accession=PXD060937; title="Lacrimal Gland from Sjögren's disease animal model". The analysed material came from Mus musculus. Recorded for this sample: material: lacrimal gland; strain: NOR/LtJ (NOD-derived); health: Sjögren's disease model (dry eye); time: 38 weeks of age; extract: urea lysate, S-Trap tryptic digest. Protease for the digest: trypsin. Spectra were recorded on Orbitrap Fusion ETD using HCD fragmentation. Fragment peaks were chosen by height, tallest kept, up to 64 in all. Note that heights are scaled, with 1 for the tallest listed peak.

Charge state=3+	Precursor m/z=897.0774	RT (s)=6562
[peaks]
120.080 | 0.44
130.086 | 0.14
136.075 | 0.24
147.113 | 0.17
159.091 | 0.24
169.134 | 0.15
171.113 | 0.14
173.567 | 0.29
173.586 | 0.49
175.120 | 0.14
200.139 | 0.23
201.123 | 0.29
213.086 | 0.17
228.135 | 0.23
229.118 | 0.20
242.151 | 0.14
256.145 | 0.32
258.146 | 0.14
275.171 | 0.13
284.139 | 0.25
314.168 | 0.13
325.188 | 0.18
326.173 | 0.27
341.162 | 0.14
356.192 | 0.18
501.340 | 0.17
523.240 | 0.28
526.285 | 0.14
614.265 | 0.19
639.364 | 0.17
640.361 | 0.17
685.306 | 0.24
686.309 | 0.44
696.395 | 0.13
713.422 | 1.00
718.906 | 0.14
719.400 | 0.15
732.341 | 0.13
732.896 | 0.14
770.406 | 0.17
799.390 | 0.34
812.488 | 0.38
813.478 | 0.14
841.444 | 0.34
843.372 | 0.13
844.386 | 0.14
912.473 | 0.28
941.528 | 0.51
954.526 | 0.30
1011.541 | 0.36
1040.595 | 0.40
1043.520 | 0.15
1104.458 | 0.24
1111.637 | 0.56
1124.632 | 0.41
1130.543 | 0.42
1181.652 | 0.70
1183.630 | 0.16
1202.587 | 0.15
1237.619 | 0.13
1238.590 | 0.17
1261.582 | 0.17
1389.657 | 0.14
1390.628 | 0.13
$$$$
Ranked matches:
#1 NLQDNFQEDPVQMSMIIYNC[Methylthio]LK | very high, 99%
Calculated monoisotopic mass: 2688.2056 Da
Bonds covered: 13 of 21
Source protein: Signal transducer and activator of transcription 1 (Stat1, P42225)
Position in protein: 89-110
Measured neutral mass: 2688.210 Da
Order taken from the database: N1-L2, D4-F6, Q7-D9, P10-V11, N19-L21
Marked peaks: imm(F) at 120.080, y1-NH3 at 130.086, imm(Y) at 136.075, y1 at 147.113, a2 at 200.139, b2 at 228.135, internal PVQ at 325.188, b3 at 356.192, y4 at 523.240, y5 at 686.309, b6 at 732.341, y6 at 799.390, b7-NH3 at 843.372, y7 at 912.473, y8 at 1043.520, b9 at 1104.458, y9 at 1130.543, y10 at 1261.582, y11 at 1389.657